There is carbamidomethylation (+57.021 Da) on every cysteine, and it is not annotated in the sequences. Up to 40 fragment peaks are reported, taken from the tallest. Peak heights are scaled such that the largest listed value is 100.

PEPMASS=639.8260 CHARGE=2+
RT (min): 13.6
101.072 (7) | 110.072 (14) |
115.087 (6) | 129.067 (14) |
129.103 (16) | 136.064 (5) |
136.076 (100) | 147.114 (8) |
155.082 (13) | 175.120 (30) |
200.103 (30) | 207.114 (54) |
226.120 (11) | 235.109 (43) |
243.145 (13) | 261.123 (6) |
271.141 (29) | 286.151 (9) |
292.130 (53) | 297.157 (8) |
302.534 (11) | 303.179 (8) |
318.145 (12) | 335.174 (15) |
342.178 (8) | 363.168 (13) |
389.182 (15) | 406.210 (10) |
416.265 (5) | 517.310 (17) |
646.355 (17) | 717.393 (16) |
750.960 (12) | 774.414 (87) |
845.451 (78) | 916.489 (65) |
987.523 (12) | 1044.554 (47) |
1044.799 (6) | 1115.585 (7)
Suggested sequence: YAGAAAGAETIQR (prob. 0.99)
PTMs: none | Chemical formula: C54H87N17O19 | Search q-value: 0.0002 | Protein match: Microtubule associated protein SPM1 (BN1205_049400, B9QNW9) | Protein positions: 69-81 | Neutral mass: 1277.637 Da | Stretches of unproven order: none
Fragment annotation:
101.072  immonium Q
129.067  int(AG)
136.076  immonium Y
175.120  y1+
200.103  int(AGA)
207.114  a2+
235.109  b2+
271.141  int(AGAA)
286.151  y2-NH3+
292.130  b3+
303.179  y2+
335.174  a4+
363.168  b4+
416.265  y3+
517.310  y4+
646.355  y5+
717.393  y6+
774.414  y7+
845.451  y8+
916.489  y9+
987.523  y10+
1044.554  y11+
1115.585  y12+

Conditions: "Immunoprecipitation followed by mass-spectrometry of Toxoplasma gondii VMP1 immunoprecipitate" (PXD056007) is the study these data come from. Source organism: Toxoplasma gondii RH. Sample details: strain: RH TIR1; material: tachyzoites grown in human foreskin fibroblasts; genotype: VMP1 auxin-inducible degron, HA-tagged; treatment: no auxin (IAA); time: 48 h post-infection; extract: anti-HA immunoprecipitate. The protease here was trypsin. Precursors were fragmented using HCD; instrument: Q Exactive HF.